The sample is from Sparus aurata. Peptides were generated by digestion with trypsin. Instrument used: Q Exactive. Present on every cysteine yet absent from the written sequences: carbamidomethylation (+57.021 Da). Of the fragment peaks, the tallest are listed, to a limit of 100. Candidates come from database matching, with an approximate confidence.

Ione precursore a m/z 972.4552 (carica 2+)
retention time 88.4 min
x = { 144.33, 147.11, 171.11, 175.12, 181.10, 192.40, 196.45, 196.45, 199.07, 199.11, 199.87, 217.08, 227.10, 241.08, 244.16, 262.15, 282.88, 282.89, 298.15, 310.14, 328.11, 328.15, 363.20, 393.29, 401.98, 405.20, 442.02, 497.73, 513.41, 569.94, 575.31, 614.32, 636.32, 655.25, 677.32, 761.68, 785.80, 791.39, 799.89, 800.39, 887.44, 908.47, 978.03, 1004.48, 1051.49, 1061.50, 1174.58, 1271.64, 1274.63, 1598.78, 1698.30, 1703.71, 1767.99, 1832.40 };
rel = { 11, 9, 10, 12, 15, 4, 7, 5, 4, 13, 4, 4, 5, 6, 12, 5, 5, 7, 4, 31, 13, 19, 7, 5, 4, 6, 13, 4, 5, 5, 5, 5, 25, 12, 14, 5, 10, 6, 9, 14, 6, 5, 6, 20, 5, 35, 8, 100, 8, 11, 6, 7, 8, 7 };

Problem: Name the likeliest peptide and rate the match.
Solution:
  DTEPTEPLGPMVANETSR (99%)

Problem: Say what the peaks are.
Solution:
m/z 1271.64: y12
m/z 1061.50: y10
m/z 310.14: int. TEP-H2O
m/z 636.32: y12++
m/z 1004.48: y9
m/z 328.15: int. TEP
m/z 181.10: int. PT-H2O
m/z 800.39: y15++ M+1
m/z 677.32: y6
m/z 199.11: int. PT
m/z 328.11: b3-H2O
m/z 175.12: y1
m/z 655.25: b6-H2O
m/z 1598.78: y15
m/z 171.11: int. LG
m/z 799.89: y15++
m/z 1174.58: y11
m/z 363.20: y3
m/z 791.39: y15-NH3++
m/z 227.10: int. EP
m/z 262.15: y2
m/z 217.08: b2
m/z 199.07: b2-H2O

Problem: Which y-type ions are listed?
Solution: y1, y2, y3, y6, y9, y10, y11, y12 and y15.

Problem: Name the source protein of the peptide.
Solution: DENN/MADD domain containing 2Da (DENND2D, A0A671VR15), residues 146 to 163.